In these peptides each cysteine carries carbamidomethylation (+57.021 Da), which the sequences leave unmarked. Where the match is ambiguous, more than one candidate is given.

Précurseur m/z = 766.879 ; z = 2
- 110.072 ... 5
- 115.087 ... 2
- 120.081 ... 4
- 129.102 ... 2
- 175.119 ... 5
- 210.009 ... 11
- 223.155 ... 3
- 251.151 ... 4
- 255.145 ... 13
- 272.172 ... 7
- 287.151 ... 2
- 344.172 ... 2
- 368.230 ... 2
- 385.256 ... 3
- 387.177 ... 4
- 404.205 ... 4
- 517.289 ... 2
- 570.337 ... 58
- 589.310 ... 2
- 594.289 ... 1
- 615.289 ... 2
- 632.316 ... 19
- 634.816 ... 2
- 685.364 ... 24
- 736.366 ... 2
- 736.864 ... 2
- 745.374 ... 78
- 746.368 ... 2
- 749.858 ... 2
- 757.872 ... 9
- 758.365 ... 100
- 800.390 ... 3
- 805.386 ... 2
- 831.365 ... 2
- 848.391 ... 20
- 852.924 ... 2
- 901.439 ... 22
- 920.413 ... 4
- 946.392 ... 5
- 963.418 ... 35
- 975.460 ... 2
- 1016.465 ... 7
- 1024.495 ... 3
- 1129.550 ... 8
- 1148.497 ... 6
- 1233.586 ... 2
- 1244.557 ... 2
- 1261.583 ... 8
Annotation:
175.12: y1
272.17: y2
385.26: y3
570.34: y5
685.36: y6
800.39: y7
901.44: y8
1016.47: y9
1129.55: y10
404.21: b3
517.29: b4
632.32: b5
848.39: b7
963.42: b8
1148.50: b10
1261.58: b11
255.15: y2-NH3
368.23: y3-NH3
634.82: y11-NH3 2+
387.18: b3-NH3
615.29: b5-NH3
831.37: b7-NH3
946.39: b8-NH3
1244.56: b11-NH3
1233.59: a11
757.87: parent-H2O 2+
758.37: parent-NH3 2+
120.08: immonium F
Proposed peptide: [Carbamyl]-GFRLDTDDGQLPR (firm, 99%)
Modifications: carbamylation on the N-terminus
Calculated monoisotopic mass: 1531.7379 Da
Intensity explained: 74%
Backbone bonds with an ion: 9 of 12
Taxon: Homo sapiens
Neutral mass: 1531.743 Da
Residues the ladder does not order: G1-R3, G9-Q10

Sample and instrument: Sample origin: Homo sapiens. The protease used was trypsin. Fragmentation was done with HCD.